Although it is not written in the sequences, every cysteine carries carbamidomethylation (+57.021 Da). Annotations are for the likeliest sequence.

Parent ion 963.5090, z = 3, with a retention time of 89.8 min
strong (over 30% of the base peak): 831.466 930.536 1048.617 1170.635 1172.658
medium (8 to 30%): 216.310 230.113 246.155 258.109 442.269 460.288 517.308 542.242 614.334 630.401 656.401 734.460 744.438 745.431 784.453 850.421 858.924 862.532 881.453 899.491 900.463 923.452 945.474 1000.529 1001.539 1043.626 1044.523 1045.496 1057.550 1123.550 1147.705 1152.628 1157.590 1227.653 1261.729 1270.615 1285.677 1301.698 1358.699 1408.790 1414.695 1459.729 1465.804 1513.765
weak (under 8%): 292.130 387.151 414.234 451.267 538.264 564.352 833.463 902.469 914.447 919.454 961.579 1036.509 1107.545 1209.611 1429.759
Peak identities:
ion	m/z
y2+ +AR	246.155
y4+ +TI	460.288
y5+ +G	517.308
y6+ +L	630.401
y7+ +N	744.438
y8+ +S	831.466
y9+ +V	930.536
y10+ +L	1043.626
y11+ +E	1172.658
y12+ +E	1301.698
y13+ +Q	1429.759
b4+	442.269
b6+ +TI	656.401
b7+ +Q	784.453
b8+ +D	899.491
b9+ +T	1000.529
b10+ +G	1057.550
b11+ +I	1170.635
b12+ +G	1227.653
b12++	614.334
b13+ +M	1358.699
b14+ +T	1459.729
b16++ +QE	858.924
b17++ +E	923.452
y14-NH3+	1513.765
y20-NH3++	1044.523
b11-H2O+	1152.628
b16-NH3++	850.421
b17-H2O++	914.447
int. TQ	230.113
int. QE	258.109
int. QEE	387.151
int. LVSN	414.234
b9+ isotope	1001.539
Potential peptides: {"(+42.01)-KGTITIQDTGIGMTQEELVSNLGTIAR": 0.55}

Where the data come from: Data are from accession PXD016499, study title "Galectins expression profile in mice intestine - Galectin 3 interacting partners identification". Derived from Mus musculus. Experimental condition: strain: C57BL/6; material: jejunum enterocytes. Proteolysis was carried out with trypsin. Fragmentation by HCD.